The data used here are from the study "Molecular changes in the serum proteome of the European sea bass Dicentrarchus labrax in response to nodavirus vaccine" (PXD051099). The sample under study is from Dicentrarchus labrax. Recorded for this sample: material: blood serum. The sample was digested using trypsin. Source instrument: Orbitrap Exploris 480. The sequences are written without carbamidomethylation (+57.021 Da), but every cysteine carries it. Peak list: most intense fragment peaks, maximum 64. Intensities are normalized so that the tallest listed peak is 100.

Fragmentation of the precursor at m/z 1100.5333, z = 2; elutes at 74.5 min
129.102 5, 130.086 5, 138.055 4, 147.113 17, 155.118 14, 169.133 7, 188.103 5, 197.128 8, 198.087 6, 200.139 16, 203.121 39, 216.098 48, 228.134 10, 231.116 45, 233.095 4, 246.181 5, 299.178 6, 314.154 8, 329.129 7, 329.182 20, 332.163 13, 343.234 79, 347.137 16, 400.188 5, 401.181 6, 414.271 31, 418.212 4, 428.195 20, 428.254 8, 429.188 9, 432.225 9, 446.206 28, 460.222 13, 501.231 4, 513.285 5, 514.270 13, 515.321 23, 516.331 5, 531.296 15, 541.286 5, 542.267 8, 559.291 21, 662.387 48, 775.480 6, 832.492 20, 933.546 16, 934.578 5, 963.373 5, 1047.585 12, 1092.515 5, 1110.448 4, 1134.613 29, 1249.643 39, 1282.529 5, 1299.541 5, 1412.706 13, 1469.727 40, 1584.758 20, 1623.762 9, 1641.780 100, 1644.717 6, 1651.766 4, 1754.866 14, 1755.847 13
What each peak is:
147.113 → y1 +K
246.181 → y2 +V
343.234 → y3 +P
414.271 → y4 +A
515.321 → y5 +T
662.387 → y6 +F
775.480 → y7 +I
832.492 → y8 +G
933.546 → y9 +T
1047.585 → y10 +N
1134.613 → y11 +S
1249.643 → y12 +D
1412.706 → y13 +Y
1469.727 → y14 +G
1584.758 → y15 +D
1641.780 → y16 +G
1754.866 → y17 +I
231.116 → b2 +VM
332.163 → b3 +T
446.206 → b4 +N
559.291 → b5 +I
129.102 → y1-H2O
130.086 → y1-NH3
1623.762 → y16-H2O
314.154 → b3-H2O
428.195 → b4-H2O
541.286 → b5-H2O
542.267 → b5-NH3
203.121 → a2
418.212 → a4
531.296 → a5
169.133 → internal-PV-CO
188.103 → internal-TN-CO
197.128 → internal-PV
198.087 → internal-TN-H2O
200.139 → internal-NI-CO
216.098 → internal-TN
228.134 → internal-NI
233.095 → internal-MT
329.129 → internal-MTN-H2O
329.182 → internal-TNI
347.137 → internal-MTN
460.222 → internal-MTNI
Candidate: VMTNIGDGYDSNTGIFTAPVK
Match probability: 99%
Modifications: none | Precursor error: +0.1 ppm | Explained intensity: 86% | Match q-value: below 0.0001 | Source protein: C1q domain-containing protein (LOC127368400, A0A8P4KRU9) | Measured neutral mass: 2199.052 Da | Residues the ladder does not order: V1-M2